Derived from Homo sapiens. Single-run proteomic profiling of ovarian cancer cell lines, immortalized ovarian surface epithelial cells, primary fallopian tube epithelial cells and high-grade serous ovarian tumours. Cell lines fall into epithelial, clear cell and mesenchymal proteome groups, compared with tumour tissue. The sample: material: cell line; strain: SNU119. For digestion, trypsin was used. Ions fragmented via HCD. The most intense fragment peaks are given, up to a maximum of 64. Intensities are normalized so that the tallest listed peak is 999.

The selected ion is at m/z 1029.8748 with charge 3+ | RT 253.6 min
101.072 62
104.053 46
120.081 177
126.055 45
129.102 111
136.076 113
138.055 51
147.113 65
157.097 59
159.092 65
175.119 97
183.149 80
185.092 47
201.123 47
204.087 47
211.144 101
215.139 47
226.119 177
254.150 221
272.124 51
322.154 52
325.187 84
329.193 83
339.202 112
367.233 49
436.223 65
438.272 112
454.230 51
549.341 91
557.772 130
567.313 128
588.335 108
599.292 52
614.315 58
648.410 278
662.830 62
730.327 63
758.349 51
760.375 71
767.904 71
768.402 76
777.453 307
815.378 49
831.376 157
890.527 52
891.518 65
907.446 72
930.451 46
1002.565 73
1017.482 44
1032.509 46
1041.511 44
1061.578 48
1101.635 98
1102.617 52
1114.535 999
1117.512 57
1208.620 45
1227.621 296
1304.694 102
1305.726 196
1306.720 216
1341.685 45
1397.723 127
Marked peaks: 101.072: imm(Q), 104.053: imm(M), 120.081: imm(F), 129.102: a1, 136.076: imm(Y), 157.097: b1, 175.119: y1, 183.149: internal-PL-CO, 185.092: internal-PS, 201.123: internal-VT, 211.144: internal-PL, 226.119: internal-PQ, 254.150: b2, 325.187: internal-PQV, 339.202: internal-LPQ, 367.233: b3, 438.272: internal-PQLV, 454.230: internal-VEPQ, 549.341: internal-PLPQL, 557.772: y9++, 567.313: internal-PQLVE, 599.292: y4, 614.315: y10++, 648.410: internal-PLPQLV, 831.376: y6, 930.451: y7, 1017.482: y8, 1114.535: y9, 1227.621: y10, 1397.723: y12
Call: [Carbamyl]-LPLPQLVEPQVSTNMGILPSVTMYNFR
Probability: 99%
Modifications: carbamylation on the N-terminus | Formula: C139H223N35O40S2 | Mass error: +3.0 ppm | Matched intensity: 61% | Bond coverage: 11 of 26 | Protein match: Nesprin-2 (SYNE2, Q8WXH0) | Location: 4465-4491 | Organism: Homo sapiens | Order taken from the database: P4-M15, G16-I17, T22-M23, Y24-F26